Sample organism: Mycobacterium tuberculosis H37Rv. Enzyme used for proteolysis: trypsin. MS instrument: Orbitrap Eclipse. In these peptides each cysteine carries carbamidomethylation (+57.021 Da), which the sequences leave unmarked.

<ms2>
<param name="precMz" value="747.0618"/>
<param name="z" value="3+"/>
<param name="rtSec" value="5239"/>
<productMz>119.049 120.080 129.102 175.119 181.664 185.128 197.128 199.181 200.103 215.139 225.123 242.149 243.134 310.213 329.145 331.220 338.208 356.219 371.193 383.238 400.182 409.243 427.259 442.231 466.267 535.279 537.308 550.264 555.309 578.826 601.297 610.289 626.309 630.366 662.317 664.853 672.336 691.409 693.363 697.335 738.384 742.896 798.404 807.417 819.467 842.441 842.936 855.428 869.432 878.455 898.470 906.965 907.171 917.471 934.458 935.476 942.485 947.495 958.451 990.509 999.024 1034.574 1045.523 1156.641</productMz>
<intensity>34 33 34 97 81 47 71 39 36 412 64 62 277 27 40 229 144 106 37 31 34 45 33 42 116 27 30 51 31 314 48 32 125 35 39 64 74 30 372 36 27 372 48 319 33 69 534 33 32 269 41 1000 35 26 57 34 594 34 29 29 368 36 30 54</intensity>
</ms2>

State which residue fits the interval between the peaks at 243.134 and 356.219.
The gap amounts to 113.085; the matching residue is leucine or isoleucine (L/I) at residue mass 113.084.

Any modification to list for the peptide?
No modification to report.

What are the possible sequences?
EILAGAAEVGGDAQVVEIADRR
Posterior probability: 99%
Could also be: none close

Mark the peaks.
906.965 (y18++) | 942.485 (y19++) | 842.936 (y16++) | 215.139 (a2) | 742.896 (y14++) | 693.363 (y13++) | 999.024 (y20++) | 807.417 (y15++) | 578.826 (y10++) | 243.134 (b2) | 878.455 (y17++) | 331.220 (y2) | 338.208 (b3-H2O) | 466.267 (b5-H2O) | 356.219 (b3) | 175.119 (y1) | 664.853 (y12++) | 225.123 (b2-H2O) | 242.149 (LAG internal) | 1156.641 (y10) | 185.128 (LA internal) | 409.243 (b4-H2O) | 329.145 (GAAE internal) | 371.193 (AAEV internal) | 200.103 (AQ internal) | 630.366 (y5) | 427.259 (b4) | 555.309 (b6) | 537.308 (b6-H2O) | 990.509 (y20-NH3++)

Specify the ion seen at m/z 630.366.
The peak at m/z 630.366 is y5: the last 5 residues (IADRR), charge 1+.

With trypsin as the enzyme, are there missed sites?
1 (after R21).

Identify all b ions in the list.
b2, b3, b4 and b6.